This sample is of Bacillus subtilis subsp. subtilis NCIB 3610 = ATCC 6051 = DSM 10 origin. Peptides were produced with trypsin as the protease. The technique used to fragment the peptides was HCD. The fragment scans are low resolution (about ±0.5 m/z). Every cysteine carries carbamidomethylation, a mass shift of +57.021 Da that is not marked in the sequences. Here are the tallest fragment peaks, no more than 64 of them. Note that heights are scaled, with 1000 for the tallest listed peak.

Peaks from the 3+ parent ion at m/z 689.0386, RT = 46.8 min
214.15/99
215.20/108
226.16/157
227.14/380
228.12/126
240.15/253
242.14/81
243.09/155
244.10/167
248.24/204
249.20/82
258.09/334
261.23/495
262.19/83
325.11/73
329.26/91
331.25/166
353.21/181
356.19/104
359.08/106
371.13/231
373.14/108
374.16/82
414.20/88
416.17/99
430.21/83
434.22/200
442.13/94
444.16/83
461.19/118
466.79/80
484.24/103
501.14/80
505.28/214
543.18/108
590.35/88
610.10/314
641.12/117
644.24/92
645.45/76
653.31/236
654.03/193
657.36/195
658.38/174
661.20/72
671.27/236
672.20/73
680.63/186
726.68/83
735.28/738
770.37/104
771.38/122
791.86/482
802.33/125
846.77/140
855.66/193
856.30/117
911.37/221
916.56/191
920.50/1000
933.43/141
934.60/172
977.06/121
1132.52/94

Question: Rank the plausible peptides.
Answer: LIEQLYSPVRFEESINK [secure, 99%]

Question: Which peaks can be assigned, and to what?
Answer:
  227.14 b2
  244.10 y2-NH3
  261.23 y2
  356.19 b3
  461.19 y4
  484.24 b4
  590.35 y5
  610.10 y10²⁺
  653.31 y11²⁺
  735.28 y12²⁺
  791.86 y13²⁺
  846.77 b14²⁺ or y14-H2O²⁺
  855.66 y14²⁺

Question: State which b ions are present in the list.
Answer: b2, b3 and b4.